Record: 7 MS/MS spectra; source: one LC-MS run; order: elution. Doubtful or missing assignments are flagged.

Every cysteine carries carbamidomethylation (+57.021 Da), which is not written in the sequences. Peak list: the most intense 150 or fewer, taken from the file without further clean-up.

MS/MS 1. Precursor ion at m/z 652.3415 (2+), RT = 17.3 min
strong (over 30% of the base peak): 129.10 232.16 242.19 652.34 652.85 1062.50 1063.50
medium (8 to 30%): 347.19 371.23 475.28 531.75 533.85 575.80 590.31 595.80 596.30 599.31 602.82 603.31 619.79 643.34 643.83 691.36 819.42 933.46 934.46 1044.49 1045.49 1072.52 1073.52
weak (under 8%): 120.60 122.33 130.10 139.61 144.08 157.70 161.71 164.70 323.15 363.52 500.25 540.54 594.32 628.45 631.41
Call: unassigned
Measured neutral mass: 1302.668 Da

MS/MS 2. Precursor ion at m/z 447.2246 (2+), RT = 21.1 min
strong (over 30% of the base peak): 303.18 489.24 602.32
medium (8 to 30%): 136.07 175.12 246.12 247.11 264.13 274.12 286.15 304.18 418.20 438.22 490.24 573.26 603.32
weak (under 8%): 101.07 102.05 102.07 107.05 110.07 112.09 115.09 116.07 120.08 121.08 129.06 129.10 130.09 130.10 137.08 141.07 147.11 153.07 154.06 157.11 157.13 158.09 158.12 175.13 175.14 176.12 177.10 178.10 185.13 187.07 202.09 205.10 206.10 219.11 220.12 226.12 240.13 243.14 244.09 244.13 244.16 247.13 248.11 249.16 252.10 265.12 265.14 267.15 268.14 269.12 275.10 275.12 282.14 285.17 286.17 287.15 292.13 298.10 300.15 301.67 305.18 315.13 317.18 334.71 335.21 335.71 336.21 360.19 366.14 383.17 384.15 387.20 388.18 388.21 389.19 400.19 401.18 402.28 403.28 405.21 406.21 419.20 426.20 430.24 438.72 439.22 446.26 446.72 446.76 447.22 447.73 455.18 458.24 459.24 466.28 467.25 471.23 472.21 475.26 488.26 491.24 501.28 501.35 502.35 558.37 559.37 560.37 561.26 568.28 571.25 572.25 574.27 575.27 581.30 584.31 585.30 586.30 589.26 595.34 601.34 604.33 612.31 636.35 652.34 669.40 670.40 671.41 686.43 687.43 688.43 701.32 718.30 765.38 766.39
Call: QYLAN[+0.9840]QR
Probability: 99%
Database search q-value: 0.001
Source protein: Large ribosomal subunit protein uL4 (rplD, A5FMY0)
Protein's organism: Flavobacterium johnsoniae
Measured neutral mass: 892.435 Da
Fragment ions:
175.12  y1
303.18  y2
418.20  y3
489.24  y4
602.32  y5
301.67  y5++
765.38  y6
292.13  b2
405.21  b3
157.11  y1-H2O
158.09  y1-NH3
285.17  y2-H2O
286.15  y2-NH3
400.19  y3-H2O
401.18  y3-NH3
471.23  y4-H2O
472.21  y4-NH3
585.30  y5-NH3
274.12  b2-H2O
275.10  b2-NH3
387.20  b3-H2O
388.18  b3-NH3
458.24  b4-H2O
573.26  b5-H2O
701.32  b6-H2O
101.07  a1
264.13  a2
438.22  prec-H2O++
447.22  prec++
157.13  internal LA-CO
185.13  internal LA
187.07  internal AN[+0.9840]
244.09  internal N[+0.9840]Q
300.15  internal LAN[+0.9840]
315.13  internal AN[+0.9840]Q
112.09  immonium R-NH3
136.07  immonium Y
102.07  a1 M+1
137.08  immonium Y M+1
176.12  y1 M+1
265.14  a2 M+1
275.12  b2-H2O M+1
287.15  y2-NH3 M+1
304.18  y2 M+1
305.18  y2 M+2
388.21  b3-H2O M+1
389.19  b3-NH3 M+1
406.21  b3 M+1
419.20  y3 M+1
438.72  prec-H2O++ M+1
439.22  prec-H2O++ M+2
447.73  prec++ M+1
459.24  b4-H2O M+1
490.24  y4 M+1
491.24  y4 M+2
574.27  b5-H2O M+1
575.27  b5-H2O M+2
586.30  y5-NH3 M+1
603.32  y5 M+1
604.33  y5 M+2
766.39  y6 M+1

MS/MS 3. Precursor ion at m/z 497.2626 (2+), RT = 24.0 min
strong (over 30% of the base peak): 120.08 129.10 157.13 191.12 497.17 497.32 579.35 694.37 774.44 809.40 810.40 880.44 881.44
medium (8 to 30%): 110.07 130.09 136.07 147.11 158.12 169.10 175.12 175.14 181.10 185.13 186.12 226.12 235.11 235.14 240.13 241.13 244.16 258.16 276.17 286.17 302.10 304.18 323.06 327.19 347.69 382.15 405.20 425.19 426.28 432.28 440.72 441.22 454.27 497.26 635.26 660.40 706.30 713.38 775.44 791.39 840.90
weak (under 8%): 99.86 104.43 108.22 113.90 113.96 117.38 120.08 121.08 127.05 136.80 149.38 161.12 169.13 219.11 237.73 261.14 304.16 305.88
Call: LADDFKEK[+28.0313]
Probability: 35%
Lower-ranked matches: LADDFK[+28.0313]EK - 5%
The peaks do not settle the modification site.
Measured neutral mass: 992.511 Da
Fragment ions for the first candidate:
175.14  y1
304.18  y2
432.28  y3
579.35  y4
694.37  y5
347.69  y5++
809.40  y6
405.20  y6++
880.44  y7
440.72  y7++
185.13  b2
158.12  y1-NH3
286.17  y2-H2O
791.39  y6-H2O
157.13  a2
276.17  internal FK
302.10  internal ADD
120.08  immonium F
121.08  immonium F M+1
441.22  y7++ M+1
810.40  y6 M+1
881.44  y7 M+1

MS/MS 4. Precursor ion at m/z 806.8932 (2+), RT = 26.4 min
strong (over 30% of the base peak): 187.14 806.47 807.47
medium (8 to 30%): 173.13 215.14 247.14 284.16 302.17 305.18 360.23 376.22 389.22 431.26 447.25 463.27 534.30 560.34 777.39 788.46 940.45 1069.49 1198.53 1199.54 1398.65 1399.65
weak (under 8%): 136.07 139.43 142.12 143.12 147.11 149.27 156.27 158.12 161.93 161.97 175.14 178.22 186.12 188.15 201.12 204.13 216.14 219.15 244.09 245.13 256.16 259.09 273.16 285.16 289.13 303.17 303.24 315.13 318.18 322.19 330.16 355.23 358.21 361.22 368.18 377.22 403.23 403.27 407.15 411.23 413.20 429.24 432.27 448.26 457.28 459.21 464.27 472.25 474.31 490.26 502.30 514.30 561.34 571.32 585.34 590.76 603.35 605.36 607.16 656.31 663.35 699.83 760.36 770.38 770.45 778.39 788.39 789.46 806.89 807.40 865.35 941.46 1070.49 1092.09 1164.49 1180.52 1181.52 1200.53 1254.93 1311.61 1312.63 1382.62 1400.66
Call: TISIEEYNEACK[+28.0313]K
Probability: 50%
Lower-ranked matches: TISIEEYNEACKK[+28.0313] - 40%
The peaks do not settle the modification site.
Source protein: Isoleucine--tRNA ligase (ileS, A5FM29)
Protein's organism: Flavobacterium johnsoniae
Measured neutral mass: 1611.772 Da
Fragment ions for the first candidate:
147.11  y1
303.24  y2
463.27  y3
534.30  y4
663.35  y5
777.39  y6
940.45  y7
1069.49  y8
1198.53  y9
1311.61  y10
656.31  y10++
1398.65  y11
699.83  y11++
215.14  b2
302.17  b3
760.36  y6-NH3
1180.52  y9-H2O
590.76  y9-H2O++
284.16  b3-H2O
187.14  a2
806.89  prec++
173.13  internal IS-CO
201.12  internal IS
244.09  internal NE
259.09  internal EE
315.13  internal NEA
330.16  internal SIE
407.15  internal EYN
459.21  internal SIEE
136.07  immonium Y
188.15  a2 M+1
216.14  b2 M+1
285.16  b3-H2O M+1
303.17  b3 M+1
464.27  y3 M+1
778.39  y6 M+1
807.40  prec++ M+1
941.46  y7 M+1
1070.49  y8 M+1
1181.52  y9-H2O M+1
1199.54  y9 M+1
1200.53  y9 M+2
1312.63  y10 M+1
1399.65  y11 M+1
1400.66  y11 M+2

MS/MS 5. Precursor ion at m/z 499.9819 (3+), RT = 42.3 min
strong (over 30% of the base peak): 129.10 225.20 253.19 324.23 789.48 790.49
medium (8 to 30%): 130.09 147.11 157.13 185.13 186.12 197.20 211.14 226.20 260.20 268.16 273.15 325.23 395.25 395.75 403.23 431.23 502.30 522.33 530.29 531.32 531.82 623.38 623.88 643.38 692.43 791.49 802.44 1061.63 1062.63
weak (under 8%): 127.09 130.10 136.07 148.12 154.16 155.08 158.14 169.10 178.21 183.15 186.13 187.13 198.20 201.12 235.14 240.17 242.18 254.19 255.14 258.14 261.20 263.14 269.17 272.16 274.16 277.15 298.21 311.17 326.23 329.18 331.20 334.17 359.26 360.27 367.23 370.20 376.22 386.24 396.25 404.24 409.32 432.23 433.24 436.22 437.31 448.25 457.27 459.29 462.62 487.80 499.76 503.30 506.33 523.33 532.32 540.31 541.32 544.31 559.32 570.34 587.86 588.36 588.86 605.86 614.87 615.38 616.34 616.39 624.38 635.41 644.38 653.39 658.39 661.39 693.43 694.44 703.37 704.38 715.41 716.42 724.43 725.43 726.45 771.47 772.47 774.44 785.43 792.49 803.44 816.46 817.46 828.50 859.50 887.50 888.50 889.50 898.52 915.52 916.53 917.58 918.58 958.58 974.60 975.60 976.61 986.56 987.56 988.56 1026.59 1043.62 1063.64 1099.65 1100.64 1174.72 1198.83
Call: [+26.0157]-ILAISGKPGLYVLK
Probability: 85%
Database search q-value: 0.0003
Source protein: Uncharacterized protein (Fjoh_2533, A5FGV6)
Protein's organism: Flavobacterium johnsoniae
Measured neutral mass: 1496.924 Da
Fragment ions:
147.11  y1
260.20  y2
359.26  y3
522.33  y4
635.41  y5
692.43  y6
789.48  y7
395.25  y7++
917.58  y8
459.29  y8++
974.60  y9
487.80  y9++
1061.63  y10
531.32  y10++
1174.72  y11
587.86  y11++
623.38  y12++
253.19  b2
324.23  b3
437.31  b4
570.34  b11++
129.10  y1-H2O
130.09  y1-NH3
242.18  y2-H2O
1043.62  y10-H2O
614.87  y12-NH3++
506.33  b5-H2O
225.20  a2
409.32  a4
127.09  internal PG-CO
155.08  internal PG
157.13  internal LA-CO
185.13  internal LA
186.12  internal GK
201.12  internal IS
235.14  internal YV-CO
255.14  internal SGK-H2O
258.14  internal ISG
263.14  internal YV
268.16  internal PGL
272.16  internal AIS
273.15  internal SGK
277.15  internal LY
298.21  internal LAI
329.18  internal AISG
334.17  internal GLY
370.20  internal SGKP
376.22  internal LYV
386.24  internal ISGK
431.23  internal PGLY
433.24  internal GLYV
530.29  internal PGLYV
643.38  internal PGLYVL
136.07  immonium Y
130.10  y1-H2O M+1
148.12  y1 M+1
158.14  internal LA-CO M+1
186.13  internal LA M+1
187.13  internal GK M+1
226.20  a2 M+1
254.19  b2 M+1
261.20  y2 M+1
269.17  internal PGL M+1
274.16  internal SGK M+1
325.23  b3 M+1
326.23  b3 M+2
360.27  y3 M+1
395.75  y7++ M+1
396.25  y7++ M+2
432.23  internal PGLY M+1
523.33  y4 M+1
531.82  y10++ M+1
532.32  y10++ M+2
588.36  y11++ M+1
588.86  y11++ M+2
623.88  y12++ M+1
624.38  y12++ M+2
644.38  internal PGLYVL M+1
693.43  y6 M+1
694.44  y6 M+2
790.49  y7 M+1
791.49  y7 M+2
792.49  y7 M+3
975.60  y9 M+1
1062.63  y10 M+1
1063.64  y10 M+2

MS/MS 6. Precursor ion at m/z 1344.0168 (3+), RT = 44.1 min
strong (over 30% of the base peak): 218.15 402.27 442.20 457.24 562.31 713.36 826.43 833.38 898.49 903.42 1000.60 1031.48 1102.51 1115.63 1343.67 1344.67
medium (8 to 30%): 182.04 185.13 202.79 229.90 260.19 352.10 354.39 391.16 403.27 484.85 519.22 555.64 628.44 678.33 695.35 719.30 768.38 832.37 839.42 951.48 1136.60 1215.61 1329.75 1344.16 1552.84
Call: DM[+15.9949]KQEALAQALGTNQQAISILENSETIDEDKLIAIAK at M+1
Probability: 30%
Lower-ranked matches: DM[+15.9949]KQEALAQALGTNQQAISILEN[+0.9840]SETIDEDKLIAIAK - 20%; DM[+15.9949]KQEALAQALGTN[+0.9840]QQAISILENSETIDEDKLIAIAK - 20%; DM[+15.9949]KQEALAQALGTNQQ[+0.9840]AISILENSETIDEDKLIAIAK - 5%
A deamidated peptide is hard to tell from a heavier isotope of the unmodified one.
Source protein: Transcriptional regulator, XRE family (Fjoh_2335, A5FHF0)
Protein's organism: Flavobacterium johnsoniae
Measured neutral mass: 4029.029 Da (M+1 peak)
Fragment ions for the first candidate:
218.15  y2
402.27  y4
628.44  y6
1000.60  y9
1115.63  y10
1329.75  y12
391.16  b3
519.22  b4
719.30  b6
832.37  b7
903.42  b8
1031.48  b9
1102.51  b10
768.38  b7-CH4SO
839.42  b8-CH4SO
678.33  b13-H2O++
185.13  internal AL
442.20  internal NQQA
457.24  internal KQEA
403.27  y4 M+1
833.38  b7 M+1

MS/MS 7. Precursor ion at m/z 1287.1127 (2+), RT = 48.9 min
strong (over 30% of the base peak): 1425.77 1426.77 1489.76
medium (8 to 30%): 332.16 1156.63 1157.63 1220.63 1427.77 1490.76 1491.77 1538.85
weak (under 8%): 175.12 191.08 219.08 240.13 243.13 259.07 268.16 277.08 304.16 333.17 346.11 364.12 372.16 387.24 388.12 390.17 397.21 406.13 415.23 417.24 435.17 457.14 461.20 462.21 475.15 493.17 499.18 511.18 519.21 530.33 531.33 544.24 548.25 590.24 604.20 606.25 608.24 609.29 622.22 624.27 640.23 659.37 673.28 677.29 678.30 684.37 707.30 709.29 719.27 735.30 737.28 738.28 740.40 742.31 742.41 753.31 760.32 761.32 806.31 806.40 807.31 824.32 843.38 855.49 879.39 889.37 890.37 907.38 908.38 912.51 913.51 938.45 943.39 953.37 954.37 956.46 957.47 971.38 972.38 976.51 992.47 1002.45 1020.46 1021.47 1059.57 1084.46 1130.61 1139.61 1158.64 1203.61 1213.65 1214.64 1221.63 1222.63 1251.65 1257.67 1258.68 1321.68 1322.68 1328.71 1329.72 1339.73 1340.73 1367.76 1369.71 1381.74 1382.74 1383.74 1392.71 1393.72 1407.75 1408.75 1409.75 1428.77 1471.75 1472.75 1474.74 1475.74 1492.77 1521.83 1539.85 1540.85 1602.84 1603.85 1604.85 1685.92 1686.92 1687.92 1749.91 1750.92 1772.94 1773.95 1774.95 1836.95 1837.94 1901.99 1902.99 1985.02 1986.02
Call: MALEM[+31.9898]ESFIPATPFGIM[+15.9949]ELLER
Probability: 50%
Lower-ranked matches: M[+31.9898]ALEMESFIPATPFGIM[+15.9949]ELLER - 35%
The peaks do not settle the modification site.
Source protein: Bifunctional protein FolD (folD, A5FNE3)
Protein's organism: Flavobacterium johnsoniae
Measured neutral mass: 2572.211 Da
Fragment ions for the first candidate:
175.12  y1
304.16  y2
417.24  y3
530.33  y4
659.37  y5
806.40  y6
976.51  y8
1220.63  y10
1321.68  y11
1392.71  y12
1489.76  y13
1602.84  y14
1749.91  y15
1836.95  y16
608.24  b5
737.28  b6
971.38  b8
1084.46  b9
742.41  y6-CH4SO
855.49  y7-CH4SO
912.51  y8-CH4SO
1059.57  y9-CH4SO
1156.63  y10-CH4SO
1203.61  y10-NH3
1257.67  y11-CH4SO
1328.71  y12-CH4SO
1425.77  y13-CH4SO
1471.75  y13-H2O
1472.75  y13-NH3
1538.85  y14-CH4SO
1685.92  y15-CH4SO
1772.94  y16-CH4SO
1901.99  y17-CH4SO
719.27  b6-H2O
806.31  b7-H2O
953.37  b8-H2O
709.29  a6
943.39  a8
372.16  internal IM[+15.9949]E-H2O
390.17  internal IM[+15.9949]E
415.23  internal PFGI
531.33  y4 M+1
738.28  b6 M+1
807.31  b7-H2O M+1
913.51  y8-CH4SO M+1
954.37  b8-H2O M+1
972.38  b8 M+1
1157.63  y10-CH4SO M+1
1158.64  y10-CH4SO M+2
1221.63  y10 M+1
1222.63  y10 M+2
1258.68  y11-CH4SO M+1
1322.68  y11 M+1
1329.72  y12-CH4SO M+1
1393.72  y12 M+1
1426.77  y13-CH4SO M+1
1427.77  y13-CH4SO M+2
1428.77  y13-CH4SO M+3
1490.76  y13 M+1
1491.77  y13 M+2
1492.77  y13 M+3
1539.85  y14-CH4SO M+1
1540.85  y14-CH4SO M+2
1603.85  y14 M+1
1604.85  y14 M+2
1686.92  y15-CH4SO M+1
1687.92  y15-CH4SO M+2
1750.92  y15 M+1
1773.95  y16-CH4SO M+1
1774.95  y16-CH4SO M+2
1837.94  y16 M+1
1902.99  y17-CH4SO M+1

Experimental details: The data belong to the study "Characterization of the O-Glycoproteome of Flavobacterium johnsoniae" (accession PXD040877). Sample: Flavobacterium johnsoniae UW101. Sample details: strain: UW101; material: soluble fraction; extract: SDS-PAGE gel bands, trypsin digest. Enzyme: trypsin. Measured on Orbitrap Fusion Lumos.